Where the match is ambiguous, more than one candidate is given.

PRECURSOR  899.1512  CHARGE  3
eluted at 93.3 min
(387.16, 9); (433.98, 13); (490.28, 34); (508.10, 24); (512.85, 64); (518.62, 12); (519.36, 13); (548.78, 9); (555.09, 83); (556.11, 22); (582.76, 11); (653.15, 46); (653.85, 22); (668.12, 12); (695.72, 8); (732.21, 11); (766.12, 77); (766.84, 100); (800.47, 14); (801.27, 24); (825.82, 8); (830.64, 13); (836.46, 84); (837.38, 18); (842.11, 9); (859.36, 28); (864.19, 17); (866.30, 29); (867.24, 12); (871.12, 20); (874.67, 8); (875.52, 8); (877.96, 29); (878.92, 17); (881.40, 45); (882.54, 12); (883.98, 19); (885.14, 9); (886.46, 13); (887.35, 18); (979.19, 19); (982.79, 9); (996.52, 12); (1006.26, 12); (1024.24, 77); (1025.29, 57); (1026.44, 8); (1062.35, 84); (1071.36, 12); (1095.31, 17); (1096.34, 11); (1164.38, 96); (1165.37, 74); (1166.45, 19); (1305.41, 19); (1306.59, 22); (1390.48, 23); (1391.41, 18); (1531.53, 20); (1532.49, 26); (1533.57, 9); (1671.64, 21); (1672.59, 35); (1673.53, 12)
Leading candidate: (+229.16)-SIC(+57.02)YLLGQPEPLAPGTTLPAPDR, probability 0.90
Mods: a TMT 6/10/11-plex tag on the N-terminus and carbamidomethylation on C3 | Theoretical neutral mass: 2694.4254 Da | Explained intensity: 57% | Bond coverage: 9 of 22 | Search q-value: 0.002 | Source protein: E3 ubiquitin-protein ligase RNF123 (Rnf123, Q5XPI3) | Protein positions: 1185-1207 | Precursor neutral mass: 2694.432 Da | Residues the ladder does not order: S1-L5, P9-E10, P11-L12, P14-T17, P19-R23
Labelled peaks:
(387.16, 9) (unknown); (433.98, 13) (unknown); (490.28, 34) (b6++); (508.10, 24) (unknown); (512.85, 64) (y10++); (518.62, 12) (b7++); (519.36, 13) (unknown); (548.78, 9) (unknown); (555.09, 83) (y5); (556.11, 22) (y5 iso1); (582.76, 11) (b8++); (653.15, 46) (y13++); (653.85, 22) (unknown); (668.12, 12) (y6); (695.72, 8) (unknown); (732.21, 11) (unknown); (766.12, 77) (unknown); (766.84, 100) (y15++); (800.47, 14) (unknown); (801.27, 24) (b12++); (825.82, 8) (unknown); (830.64, 13) (y16++); (836.46, 84) (b13++); (837.38, 18) (unknown); (842.11, 9) (unknown); (859.36, 28) (unknown); (864.19, 17) (unknown); (866.30, 29) (b5); (867.24, 12) (b5 iso1); (871.12, 20) (unknown); (874.67, 8) (unknown); (875.52, 8) (unknown); (877.96, 29) (unknown); (878.92, 17) (unknown); (881.40, 45) (unknown); (882.54, 12) (unknown); (883.98, 19) (unknown); (885.14, 9) (unknown); (886.46, 13) (unknown); (887.35, 18) (unknown); (979.19, 19) (unknown); (982.79, 9) (unknown); (996.52, 12) (unknown); (1006.26, 12) (unknown); (1024.24, 77) (y10); (1025.29, 57) (y10 iso1); (1026.44, 8) (unknown); (1062.35, 84) (unknown); (1071.36, 12) (b18++); (1095.31, 17) (y11); (1096.34, 11) (y11 iso1); (1164.38, 96) (b8); (1165.37, 74) (b8 iso1); (1166.45, 19) (unknown); (1305.41, 19) (y13); (1306.59, 22) (unknown); (1390.48, 23) (b10); (1391.41, 18) (b10 iso1); (1531.53, 20) (y15); (1532.49, 26) (unknown); (1533.57, 9) (unknown); (1671.64, 21) (b13); (1672.59, 35) (unknown); (1673.53, 12) (unknown)

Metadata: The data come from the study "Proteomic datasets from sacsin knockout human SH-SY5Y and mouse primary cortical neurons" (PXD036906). Sample organism: Mus musculus. The enzyme used for digestion was trypsin. Frag. method: CID. Fragment tolerance: 0.5 m/z.